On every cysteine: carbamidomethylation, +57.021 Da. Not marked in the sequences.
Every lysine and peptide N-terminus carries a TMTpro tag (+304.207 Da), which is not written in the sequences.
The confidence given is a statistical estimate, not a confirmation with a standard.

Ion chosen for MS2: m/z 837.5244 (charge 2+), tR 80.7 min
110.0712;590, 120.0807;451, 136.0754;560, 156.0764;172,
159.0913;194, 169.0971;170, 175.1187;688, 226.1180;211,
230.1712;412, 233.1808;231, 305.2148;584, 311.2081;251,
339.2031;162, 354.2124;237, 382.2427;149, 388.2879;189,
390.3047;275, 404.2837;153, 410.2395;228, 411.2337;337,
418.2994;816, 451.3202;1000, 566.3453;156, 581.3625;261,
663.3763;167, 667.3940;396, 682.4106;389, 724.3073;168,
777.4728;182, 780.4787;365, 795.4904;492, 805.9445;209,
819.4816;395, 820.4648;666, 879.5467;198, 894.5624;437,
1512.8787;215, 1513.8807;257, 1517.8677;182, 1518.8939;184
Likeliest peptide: LYTLVITDK (prob. 0.99)
Chemical formula: C66[13C]14H134N12[15N]4O21
Mass error: +4.9 ppm
Bonds covered: 8 of 8
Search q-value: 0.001
Protein: Large ribosomal subunit protein eL38 (RPL38, P63173)
Measured neutral mass: 1673.034 Da
Identified fragments:
y1 451.3202
y2 566.3453
y3 667.3940
y4 780.4787
y5 879.5467
b1 418.2994
b2 581.3625
b3 682.4106
b4 795.4904
b5 894.5624
a1 390.3047
Imm-Y 136.0754
cleaved tag 305.2148

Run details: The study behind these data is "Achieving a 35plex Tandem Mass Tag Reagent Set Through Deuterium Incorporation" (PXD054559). Sample organism: Homo sapiens. Experimental condition: material: cells. Digestion was done with trypsin. Tandem mass spectra were obtained by HCD.